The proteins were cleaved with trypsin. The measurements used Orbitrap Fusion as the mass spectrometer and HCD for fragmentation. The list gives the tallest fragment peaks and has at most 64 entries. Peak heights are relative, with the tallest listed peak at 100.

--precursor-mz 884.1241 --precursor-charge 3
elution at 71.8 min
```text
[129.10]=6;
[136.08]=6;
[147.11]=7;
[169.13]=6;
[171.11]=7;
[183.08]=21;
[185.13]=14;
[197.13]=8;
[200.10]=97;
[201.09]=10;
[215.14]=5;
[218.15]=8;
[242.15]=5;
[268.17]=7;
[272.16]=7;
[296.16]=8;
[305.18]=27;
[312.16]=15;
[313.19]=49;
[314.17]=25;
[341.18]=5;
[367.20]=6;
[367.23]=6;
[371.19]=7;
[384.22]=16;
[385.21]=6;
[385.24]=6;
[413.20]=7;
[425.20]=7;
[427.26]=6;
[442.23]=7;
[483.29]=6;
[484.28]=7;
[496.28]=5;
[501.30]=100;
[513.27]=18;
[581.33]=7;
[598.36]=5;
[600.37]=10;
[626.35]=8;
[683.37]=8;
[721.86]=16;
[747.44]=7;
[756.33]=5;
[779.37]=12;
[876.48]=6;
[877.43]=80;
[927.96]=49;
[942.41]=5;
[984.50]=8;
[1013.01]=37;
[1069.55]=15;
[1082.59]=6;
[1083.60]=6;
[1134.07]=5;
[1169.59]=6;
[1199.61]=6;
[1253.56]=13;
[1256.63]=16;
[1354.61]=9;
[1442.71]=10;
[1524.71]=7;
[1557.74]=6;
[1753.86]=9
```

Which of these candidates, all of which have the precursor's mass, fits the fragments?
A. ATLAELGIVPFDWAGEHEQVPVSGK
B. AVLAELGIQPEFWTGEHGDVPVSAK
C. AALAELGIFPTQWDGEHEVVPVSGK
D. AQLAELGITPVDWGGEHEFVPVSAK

D: AQLAELGITPVDWGGEHEFVPVSAK.

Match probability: 0.99
Peak assignments:
  129.10 y1-H2O
  147.11 y1
  169.13 int(PV-CO)
  171.11 int(LG)
  183.08 b2-NH3
  185.13 int(LA)
  197.13 int(PV)
  200.10 b2
  201.09 int(AE)
  215.14 int(IT)
  218.15 y2
  242.15 y5-H2O^2+
  272.16 int(GIT)
  296.16 b3-NH3
  305.18 y3
  312.16 int(PVD)
  313.19 b3
  314.17 int(LAE)
  367.20 b4-NH3
  371.19 int(AELG)
  384.22 b4
  385.24 int(LGIT)
  413.20 int(TPVD)
  427.26 int(LAEL)
  442.23 int(QLAE)
  483.29 y5-H2O
  484.28 y5-NH3
  501.30 y5
  513.27 b5
  598.36 a6
  600.37 y6
  626.35 b6
  683.37 b7
  721.86 y13^2+
  747.44 y7
  779.37 y14^2+
  876.48 y8
  877.43 y16^2+
  927.96 y17^2+
  984.50 y18^2+
  1013.01 y19^2+
  1069.55 y20^2+
  1134.07 y21^2+
  1169.59 y22^2+
  1199.61 y11
  1256.63 y12
  1442.71 y13
  1557.74 y14
  1753.86 y16